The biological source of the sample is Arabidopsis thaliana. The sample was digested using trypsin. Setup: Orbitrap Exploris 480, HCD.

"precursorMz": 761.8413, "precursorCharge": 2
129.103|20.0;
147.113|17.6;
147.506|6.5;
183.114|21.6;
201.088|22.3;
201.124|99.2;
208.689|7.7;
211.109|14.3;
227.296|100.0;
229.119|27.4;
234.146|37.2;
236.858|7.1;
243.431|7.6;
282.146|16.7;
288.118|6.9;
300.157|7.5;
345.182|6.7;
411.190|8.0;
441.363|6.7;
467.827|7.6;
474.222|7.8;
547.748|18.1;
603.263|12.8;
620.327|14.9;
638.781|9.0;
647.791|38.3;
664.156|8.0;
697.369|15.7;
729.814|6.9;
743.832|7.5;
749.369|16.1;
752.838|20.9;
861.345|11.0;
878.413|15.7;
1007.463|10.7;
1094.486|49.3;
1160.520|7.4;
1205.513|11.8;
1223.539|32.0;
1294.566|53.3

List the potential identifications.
{"EVAESEEEKEESK": 0.99}

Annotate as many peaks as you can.
129.103 = y1-H2O | 147.113 = y1 | 201.088 = AE internal | 201.124 = a2 | 211.109 = b2-H2O | 229.119 = b2 | 234.146 = y2 | 282.146 = b3-H2O | 288.118 = AES internal | 300.157 = b3 | 345.182 = y3-H2O | 411.190 = b4-H2O | 474.222 = y4-H2O | 547.748 = y9++ | 603.263 = y10-H2O++ | 620.327 = y5 | 638.781 = y11-H2O++ | 647.791 = y11++ | 749.369 = y6 | 752.838 = precursor-H2O++ | 878.413 = y7 | 1007.463 = y8 | 1094.486 = y9 | 1205.513 = y10-H2O | 1223.539 = y10 | 1294.566 = y11

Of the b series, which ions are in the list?
b2 and b3.

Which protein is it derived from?
Ran-binding protein 1 homolog a (RANBP1A, Q9LMK7), residues 155 to 167; it is shared, with other genes numbering 3.

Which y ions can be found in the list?
y1, y2, y5, y6, y7, y8, y9, y10 and y11.